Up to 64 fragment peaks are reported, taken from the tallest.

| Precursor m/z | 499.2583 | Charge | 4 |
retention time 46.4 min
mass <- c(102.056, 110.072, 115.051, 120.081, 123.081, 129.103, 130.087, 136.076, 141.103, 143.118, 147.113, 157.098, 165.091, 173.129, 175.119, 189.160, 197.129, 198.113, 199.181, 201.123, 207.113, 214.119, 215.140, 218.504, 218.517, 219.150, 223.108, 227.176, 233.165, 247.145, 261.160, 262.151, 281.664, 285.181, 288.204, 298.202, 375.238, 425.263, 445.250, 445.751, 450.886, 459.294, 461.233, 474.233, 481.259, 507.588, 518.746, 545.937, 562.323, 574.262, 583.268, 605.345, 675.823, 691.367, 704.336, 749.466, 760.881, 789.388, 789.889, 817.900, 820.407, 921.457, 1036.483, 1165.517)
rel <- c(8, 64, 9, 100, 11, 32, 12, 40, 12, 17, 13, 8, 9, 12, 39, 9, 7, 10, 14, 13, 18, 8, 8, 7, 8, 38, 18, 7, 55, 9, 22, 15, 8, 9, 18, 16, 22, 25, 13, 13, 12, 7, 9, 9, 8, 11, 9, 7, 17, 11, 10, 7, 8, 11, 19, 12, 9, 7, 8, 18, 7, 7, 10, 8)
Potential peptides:
1. IFVGGIK[GG]EDTEEHHLR (uncertain)
2. LFVGGIK[GG]EDTEEHHLR (uncertain)
The sequence fits with Ile and with Leu.
What each peak is (top candidate): 102.056 -> E immonium, 110.072 -> H immonium, 115.051 -> internal GG, 120.081 -> F immonium, 129.103 -> internal VG-CO, 157.098 -> internal VG, 175.119 -> y1, 214.119 -> internal VGG, 219.150 -> internal FV-CO, 233.165 -> a2, 247.145 -> internal FV, 261.160 -> b2, 281.664 -> y4^2, 288.204 -> y2, 425.263 -> y3, 461.233 -> y7^2, 507.588 -> y11^3, 518.746 -> y8^2, 562.323 -> y4, 574.262 -> y9-H2O^2, 583.268 -> y9^2, 691.367 -> y5, 704.336 -> y10^2, 760.881 -> y11^2, 789.388 -> y12^2, 789.889 -> y12^2+i, 817.900 -> y13^2, 820.407 -> y6, 921.457 -> y7, 1036.483 -> y8, 1165.517 -> y9

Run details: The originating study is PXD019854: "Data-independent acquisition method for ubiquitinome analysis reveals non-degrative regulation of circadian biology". Sample organism: Homo sapiens. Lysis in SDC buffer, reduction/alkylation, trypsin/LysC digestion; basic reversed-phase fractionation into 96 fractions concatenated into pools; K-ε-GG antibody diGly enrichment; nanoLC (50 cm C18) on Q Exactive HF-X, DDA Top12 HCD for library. Proteolysis: trypsin. The technique used to fragment the peptides was HCD.